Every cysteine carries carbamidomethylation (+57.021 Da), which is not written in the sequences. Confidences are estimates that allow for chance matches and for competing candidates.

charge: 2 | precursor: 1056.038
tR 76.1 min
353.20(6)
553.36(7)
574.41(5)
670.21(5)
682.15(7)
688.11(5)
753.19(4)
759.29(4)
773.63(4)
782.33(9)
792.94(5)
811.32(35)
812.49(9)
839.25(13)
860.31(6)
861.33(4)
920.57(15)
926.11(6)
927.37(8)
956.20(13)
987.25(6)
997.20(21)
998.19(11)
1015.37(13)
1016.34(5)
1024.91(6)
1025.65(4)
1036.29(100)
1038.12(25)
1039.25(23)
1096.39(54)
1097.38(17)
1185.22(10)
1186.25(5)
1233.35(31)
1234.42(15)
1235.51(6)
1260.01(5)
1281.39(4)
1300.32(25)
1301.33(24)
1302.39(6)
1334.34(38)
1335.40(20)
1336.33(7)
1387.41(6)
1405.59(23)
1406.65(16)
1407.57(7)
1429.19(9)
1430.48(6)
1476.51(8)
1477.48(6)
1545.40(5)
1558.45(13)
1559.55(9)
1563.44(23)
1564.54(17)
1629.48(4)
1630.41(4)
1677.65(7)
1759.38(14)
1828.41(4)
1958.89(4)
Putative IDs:
* SLAYLSAATHGLDEEAESLK(+6) [near certain]
PTMs: a heavy SILAC label on K20; Elemental formula: C85[13C]6H145N23O34; Intensity explained: 68%; Cleavages seen: 16 of 19; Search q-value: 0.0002; Species: Mus musculus; Residues whose order the peaks leave open: S1-L2, G11-L12, S18-L19
Marked peaks:
y3: 353.20
y6: 682.15
b7-H2O: 688.11
b8-H2O: 759.29
y15 2+: 782.33
y7: 811.32
y7 13C: 812.49
y16 2+: 839.25
b9-H2O: 860.31
b9-H2O 13C: 861.33
y17 2+: 920.57
y8: 926.11
y18 2+: 956.20
a10: 987.25
b10-H2O: 997.20
b10-H2O 13C: 998.19
b10: 1015.37
b10 13C: 1016.34
y10: 1096.39
y10 13C: 1097.38
b12: 1185.22
b12 13C: 1186.25
y11: 1233.35
y11 13C: 1234.42
b13: 1300.32
b13 13C: 1301.33
y12: 1334.34
y12 13C: 1335.40
y13-H2O: 1387.41
y13: 1405.59
y13 13C: 1406.65
y14: 1476.51
y14 13C: 1477.48
y15-H2O: 1545.40
b15: 1558.45
b15 13C: 1559.55
y15: 1563.44
y15 13C: 1564.54
b16: 1629.48
b16 13C: 1630.41
b19: 1958.89

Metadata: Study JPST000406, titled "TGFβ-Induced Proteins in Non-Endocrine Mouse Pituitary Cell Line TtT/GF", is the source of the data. The origin of the sample is Mus musculus. Sample details: strain: TtT/GF; material: cultured cells; silac mix: vehicle (light) and SB431542 TGFβ receptor I inhibitor (heavy); fraction: fraction 4. Protease: trypsin. Instrument | LTQ Orbitrap. Expect fragment mass errors of up to 0.5 m/z.